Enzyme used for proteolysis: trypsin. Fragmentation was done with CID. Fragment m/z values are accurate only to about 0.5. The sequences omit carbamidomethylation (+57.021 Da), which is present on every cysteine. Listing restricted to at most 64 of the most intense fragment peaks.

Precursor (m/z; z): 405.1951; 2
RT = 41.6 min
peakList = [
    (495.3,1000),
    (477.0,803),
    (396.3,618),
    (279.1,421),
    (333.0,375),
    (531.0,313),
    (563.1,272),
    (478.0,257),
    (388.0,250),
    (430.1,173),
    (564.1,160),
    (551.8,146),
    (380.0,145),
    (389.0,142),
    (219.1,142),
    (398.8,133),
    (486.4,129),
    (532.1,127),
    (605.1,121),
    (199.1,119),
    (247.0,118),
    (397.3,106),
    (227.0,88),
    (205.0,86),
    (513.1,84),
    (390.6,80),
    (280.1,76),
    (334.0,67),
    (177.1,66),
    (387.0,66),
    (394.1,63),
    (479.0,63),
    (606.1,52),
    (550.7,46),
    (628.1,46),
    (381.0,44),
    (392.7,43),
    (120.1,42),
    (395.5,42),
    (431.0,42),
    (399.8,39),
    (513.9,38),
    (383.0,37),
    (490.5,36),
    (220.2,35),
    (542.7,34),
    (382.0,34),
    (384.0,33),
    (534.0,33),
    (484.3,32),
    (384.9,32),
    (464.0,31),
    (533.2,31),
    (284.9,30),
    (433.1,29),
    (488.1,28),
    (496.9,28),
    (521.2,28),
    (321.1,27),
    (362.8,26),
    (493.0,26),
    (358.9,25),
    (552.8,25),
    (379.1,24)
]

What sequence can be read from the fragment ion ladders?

The precursor ion at m/z 405.1951 carries charge 2+, so its neutral mass is 808.376 Da.

y series, C-terminal residue first, counted from water plus a proton (19.018):
y2 279.1: +260.1 = a mass that would fit E + M, or F + L/I, or L/I + M(+15.99), or P + Y
y3 380.0: +100.9 = T
y4 477.0: +97.0 = P
y5 605.1: +128.1 = K/Q
Delta mass, final y ion to intact peptide (MH+): 204.3 = a mass that would fit F + G, or G + M(+15.99)

b ladder, read from the N-terminal end, beginning with a proton (1.007):
b2 205.0: +204.0 = a mass that would fit F + G, or G + M(+15.99)
b3 333.0: +128.0 = K/Q
b4 430.1: +97.1 = P
b5 531.0: +100.9 = T
b6 628.1: +97.1 = P
What remains between the final b ion and the whole peptide (MH+, less water)? 163.3 = Y

Sequence with mass gaps: (204.0 Da)(K/Q)PTPY.

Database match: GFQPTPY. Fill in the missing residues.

GF weighs 204.090, for the gap of 204.0.
Total: 808.376 Da calculated, 808.376 Da from the precursor.

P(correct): 0.95
Peak labels:
477.0: y4
396.3: p-H2O++
279.1: y2
333.0: b3
531.0: b5
478.0: y4 isotope
430.1: b4
380.0: y3
532.1: b5 isotope
605.1: y5
205.0: b2
513.1: b5-H2O
606.1: y5 isotope
628.1: b6
381.0: y3 isotope
431.0: b4 isotope
513.9: b5-H2O isotope